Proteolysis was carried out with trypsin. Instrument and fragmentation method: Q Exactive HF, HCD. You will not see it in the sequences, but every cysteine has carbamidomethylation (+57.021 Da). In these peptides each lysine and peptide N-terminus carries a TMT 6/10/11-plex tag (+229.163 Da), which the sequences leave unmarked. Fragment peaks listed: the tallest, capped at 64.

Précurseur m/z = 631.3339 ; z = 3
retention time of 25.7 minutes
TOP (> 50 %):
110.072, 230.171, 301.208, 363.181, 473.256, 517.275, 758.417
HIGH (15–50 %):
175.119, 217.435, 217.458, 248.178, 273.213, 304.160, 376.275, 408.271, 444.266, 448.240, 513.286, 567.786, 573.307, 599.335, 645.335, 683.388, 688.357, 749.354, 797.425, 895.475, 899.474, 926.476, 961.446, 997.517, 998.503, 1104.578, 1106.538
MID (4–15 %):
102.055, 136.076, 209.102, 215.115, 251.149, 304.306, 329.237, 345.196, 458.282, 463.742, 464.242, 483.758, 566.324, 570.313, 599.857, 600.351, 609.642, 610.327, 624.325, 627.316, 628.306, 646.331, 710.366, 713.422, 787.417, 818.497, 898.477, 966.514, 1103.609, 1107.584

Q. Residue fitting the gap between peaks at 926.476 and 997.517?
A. The step is 71.041; alanine (A) has residue mass 71.037 and matches it.

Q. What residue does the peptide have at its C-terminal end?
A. Arginine, written R.

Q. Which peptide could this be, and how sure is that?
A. QDPLNEAHLQPTSGR - 99%

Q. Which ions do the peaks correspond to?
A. y1 = 175.119, y5 = 517.275, y6 = 645.335, y7 = 758.417, y8 = 895.475, y8^2 = 448.240, y9 = 966.514, y9^2 = 483.758, y13^2 = 710.366, b2 = 473.256, b3 = 570.313, b4 = 683.388, b5 = 797.425, b6 = 926.476, b7 = 997.517, b8^2 = 567.786, b9^2 = 624.325, b10^2 = 688.357, b12^2 = 787.417, y2-NH3 = 215.115, y6-H2O = 627.316, y6-NH3 = 628.306, internal-AH = 209.102, internal-HL = 251.149, Imm-E = 102.055, Imm-H = 110.072, whole tag = 230.171

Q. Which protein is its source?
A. Similar to human chromosome 5 open reading frame 24 (C17h5orf24, M0R469), residues 57 to 71.

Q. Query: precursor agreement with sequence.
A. Since the calculated m/z is 631.3323, the error works out to +2.5 ppm.

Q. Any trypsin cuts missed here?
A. None present.